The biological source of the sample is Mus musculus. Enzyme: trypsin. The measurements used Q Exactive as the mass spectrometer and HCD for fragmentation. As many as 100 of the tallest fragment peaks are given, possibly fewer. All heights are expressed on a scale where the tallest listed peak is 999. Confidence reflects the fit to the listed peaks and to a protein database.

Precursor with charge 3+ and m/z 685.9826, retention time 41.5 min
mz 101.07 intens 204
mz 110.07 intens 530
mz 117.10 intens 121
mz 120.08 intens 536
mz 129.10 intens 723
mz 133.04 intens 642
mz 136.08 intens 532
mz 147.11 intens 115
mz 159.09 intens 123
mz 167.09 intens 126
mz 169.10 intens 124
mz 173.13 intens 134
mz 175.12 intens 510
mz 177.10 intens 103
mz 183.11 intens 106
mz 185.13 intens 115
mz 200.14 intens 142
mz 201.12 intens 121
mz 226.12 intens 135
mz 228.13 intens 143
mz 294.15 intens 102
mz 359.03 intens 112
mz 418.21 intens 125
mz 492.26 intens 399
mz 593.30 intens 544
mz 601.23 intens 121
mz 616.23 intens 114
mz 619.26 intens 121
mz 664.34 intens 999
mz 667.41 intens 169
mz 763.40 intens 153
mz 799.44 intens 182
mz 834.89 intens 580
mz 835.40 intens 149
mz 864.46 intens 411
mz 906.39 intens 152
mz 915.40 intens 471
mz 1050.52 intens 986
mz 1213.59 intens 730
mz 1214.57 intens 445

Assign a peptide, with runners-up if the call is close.
  AGVC(cam)GFGGHYGETVATGPYR: 99%

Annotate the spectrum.
664.34 → y6+
1050.52 → y10+
1213.59 → y11+
133.04 → imm(C(cam))
834.89 → y16++
593.30 → y5+
120.08 → imm(F)
136.08 → imm(Y)
110.07 → imm(H)
175.12 → y1+
864.46 → y8+
492.26 → y4+
101.07 → a2+
763.40 → y7+
906.39 → y17-NH3++
228.13 → b3+
200.14 → a3+
173.13 → internal-TV-CO
418.21 → y3-NH3+
201.12 → internal-TV
183.11 → internal-TV-H2O

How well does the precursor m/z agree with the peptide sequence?
The error is -0.4 ppm, given a calculated m/z of 685.9829.

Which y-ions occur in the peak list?
y1, y4, y5, y6, y7, y8, y10, y11 and y16.

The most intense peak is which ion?
The signal at m/z 664.34 corresponds to y6+, namely the last 6 residues (ATGPYR), charge 1+.

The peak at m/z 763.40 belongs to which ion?
mz=763.40; ion=y7+; description=the last 7 residues (VATGPYR), charge 1+